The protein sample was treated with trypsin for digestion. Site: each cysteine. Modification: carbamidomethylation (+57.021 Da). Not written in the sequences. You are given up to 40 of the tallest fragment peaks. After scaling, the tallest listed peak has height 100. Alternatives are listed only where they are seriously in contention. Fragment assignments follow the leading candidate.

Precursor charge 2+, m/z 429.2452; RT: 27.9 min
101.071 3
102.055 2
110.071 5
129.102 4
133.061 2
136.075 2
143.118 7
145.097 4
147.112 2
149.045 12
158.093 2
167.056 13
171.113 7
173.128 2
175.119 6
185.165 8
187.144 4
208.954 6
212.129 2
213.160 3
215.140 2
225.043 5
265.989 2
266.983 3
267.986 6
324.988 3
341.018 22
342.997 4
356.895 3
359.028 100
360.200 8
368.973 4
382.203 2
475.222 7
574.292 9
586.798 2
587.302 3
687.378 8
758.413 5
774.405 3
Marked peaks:
175.119 y(1)
360.200 y(3)
475.222 y(4)
574.292 y(5)
687.378 y(6)
758.413 y(7)
171.113 b(2)
158.093 y(1)-NH3
143.118 a(2)
101.071 Imm-Q
Top hit: VALVDGQR
Est. probability: 99%
Monoisotopic mass: 856.4767 Da
Share of listed intensity explained: 21%
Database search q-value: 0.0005
Neutral mass: 856.476 Da